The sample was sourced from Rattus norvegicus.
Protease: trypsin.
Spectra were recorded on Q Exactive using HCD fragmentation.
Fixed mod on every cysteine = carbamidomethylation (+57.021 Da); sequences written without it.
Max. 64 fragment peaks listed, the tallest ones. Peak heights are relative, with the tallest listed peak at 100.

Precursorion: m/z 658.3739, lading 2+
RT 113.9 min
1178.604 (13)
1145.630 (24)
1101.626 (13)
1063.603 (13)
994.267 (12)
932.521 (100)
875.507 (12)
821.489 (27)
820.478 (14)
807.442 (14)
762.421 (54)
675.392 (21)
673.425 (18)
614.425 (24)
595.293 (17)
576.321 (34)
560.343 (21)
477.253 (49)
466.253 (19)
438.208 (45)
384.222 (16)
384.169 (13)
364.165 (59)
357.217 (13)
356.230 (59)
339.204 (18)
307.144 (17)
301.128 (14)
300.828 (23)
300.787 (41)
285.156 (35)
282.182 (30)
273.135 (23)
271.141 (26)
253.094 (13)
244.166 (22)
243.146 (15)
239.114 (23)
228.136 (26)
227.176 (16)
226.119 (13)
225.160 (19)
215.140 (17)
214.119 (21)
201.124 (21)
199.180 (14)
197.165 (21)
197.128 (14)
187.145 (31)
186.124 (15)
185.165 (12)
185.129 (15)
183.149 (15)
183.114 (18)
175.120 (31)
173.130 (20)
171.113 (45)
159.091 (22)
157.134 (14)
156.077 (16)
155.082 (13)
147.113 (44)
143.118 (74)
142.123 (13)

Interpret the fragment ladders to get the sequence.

In neutral form, the 2+ precursor at m/z 658.3739 has a mass of 1314.733 Da.

y ladder from the C-terminus, baseline water + proton = 19.018:
y1 147.113: +128.095 = K
y2 307.144: +160.031 = C(+57.02)
y3 364.165: +57.021 = G
y4 477.253: +113.088 = L/I
y5 576.321: +99.068 = V
y6 675.392: +99.071 = V
y7 762.421: +87.029 = S
y8 875.507: +113.086 = L/I
y9 932.521: +57.014 = G
y? 1145.630: +213.109 = a gap that fits G + R, or N + V (order open)
From the end of the y ladder to the whole peptide (MH+): 170.11 = a gap that fits A + V, or G + L/I (order open)

Take a proton (1.007) as the start and read the b series from the N-terminus:
b2 171.113: +170.106 = a gap that fits A + V, or G + L/I (order open)
b3 228.136: +57.023 = G
b4 285.156: +57.020 = G
b5 384.222: +99.066 = V

Combined: <170.106>GGVGLSVVLGCK. These steps give only the mass of each gap. L is written for L/I.

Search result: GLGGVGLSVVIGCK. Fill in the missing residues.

170.106: GL, 170.106 by calculation
The peptide's calculated mass is 1314.733 Da.

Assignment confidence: 0.99
Explained peaks:
147.113 y1
307.144 y2
364.165 y3
477.253 y4
576.321 y5
675.392 y6
762.421 y7
875.507 y8
932.521 y9
1145.630 y12
171.113 b2
228.136 b3
285.156 b4
384.222 b5
821.489 b10-H2O
143.118 a2
356.230 a5
173.130 int LS-CO
183.114 int LS-H2O
201.124 int LS
214.119 int GGV
271.141 int GGVG
357.217 int VGLS